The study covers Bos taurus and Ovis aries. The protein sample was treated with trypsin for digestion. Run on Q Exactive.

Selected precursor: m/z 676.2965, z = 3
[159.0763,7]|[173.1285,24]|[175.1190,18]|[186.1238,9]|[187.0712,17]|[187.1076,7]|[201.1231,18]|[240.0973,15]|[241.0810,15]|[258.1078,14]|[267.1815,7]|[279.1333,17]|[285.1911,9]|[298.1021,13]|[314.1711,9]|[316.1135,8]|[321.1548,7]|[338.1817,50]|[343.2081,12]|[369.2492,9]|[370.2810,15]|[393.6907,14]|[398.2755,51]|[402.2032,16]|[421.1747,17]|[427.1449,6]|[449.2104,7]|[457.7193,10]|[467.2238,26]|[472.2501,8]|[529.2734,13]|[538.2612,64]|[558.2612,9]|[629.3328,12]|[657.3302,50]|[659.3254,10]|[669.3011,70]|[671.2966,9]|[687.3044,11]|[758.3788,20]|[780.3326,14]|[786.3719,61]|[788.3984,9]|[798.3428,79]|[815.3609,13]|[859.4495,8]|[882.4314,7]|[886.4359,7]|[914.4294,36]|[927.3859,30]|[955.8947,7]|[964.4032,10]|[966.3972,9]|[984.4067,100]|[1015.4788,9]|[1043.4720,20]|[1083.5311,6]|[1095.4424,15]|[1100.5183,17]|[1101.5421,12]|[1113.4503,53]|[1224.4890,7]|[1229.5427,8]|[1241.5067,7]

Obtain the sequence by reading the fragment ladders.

Taking the precursor at m/z 676.2965 with its charge of 3+, we get a neutral mass of 2025.868 Da.

The y ions, taken from the C-terminus, build up from water plus a proton (19.018):
y1 175.1190: +156.1012 = R
y2 338.1817: +163.0627 = Y
y3 467.2238: +129.0421 = E
y4 538.2612: +71.0374 = A
y5 669.3011: +131.0399 = M
y6 798.3428: +129.0417 = E
y7 927.3859: +129.0431 = E
y8 984.4067: +57.0208 = G
y9 1113.4503: +129.0436 = E
y10 1241.5067: +128.0564 = Q
From the end of the y ladder to the whole peptide (MH+): 785.37 = an unassigned stretch

Starting from a proton (1.007), the b series reads from the N-terminus:
b2 187.1076: +186.1003 = a gap that may be S + V (this step gives no order)
b3 343.2081: +156.1005 = R
b4 472.2501: +129.0420 = E
b5 529.2734: +57.0233 = G
b6 657.3302: +128.0568 = Q
b7 786.3719: +129.0417 = E
b8 914.4294: +128.0575 = Q
b9 1043.4720: +129.0426 = E
b? 1229.5427: +186.0707 = a gap that may be W, or A + D, or E + G (this step gives no order)

Partial sequence: [gap 186.1003]REGQEQEGEEMAEYR.

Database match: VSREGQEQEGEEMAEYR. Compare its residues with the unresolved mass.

Gap 186.1003 -> VS (186.100)
The whole peptide comes to 2025.870 Da, against 2025.868 measured.

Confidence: confident, 99%
Peak assignments: 175.1190 is y1, 338.1817 is y2, 467.2238 is y3, 538.2612 is y4, 669.3011 is y5, 798.3428 is y6, 927.3859 is y7, 984.4067 is y8, 1113.4503 is y9, 1241.5067 is y10, 964.4032 is y16 2+, 187.1076 is b2, 343.2081 is b3, 472.2501 is b4, 529.2734 is b5, 657.3302 is b6, 786.3719 is b7, 393.6907 is b7 2+, 914.4294 is b8, 457.7193 is b8 2+, 1043.4720 is b9, 1229.5427 is b11, 321.1548 is y2-NH3, 449.2104 is y3-H2O, 780.3326 is y6-H2O, 966.3972 is y8-H2O, 1095.4424 is y9-H2O, 1224.4890 is y10-NH3, 955.8947 is y16-NH3 2+, 629.3328 is a6, 758.3788 is a7, 886.4359 is a8, 1015.4788 is a9, 159.0763 is int EG-CO, 187.0712 is int EG, 240.0973 is int QE-H2O, 258.1078 is int QE, 298.1021 is int EGE-H2O, 316.1135 is int EGE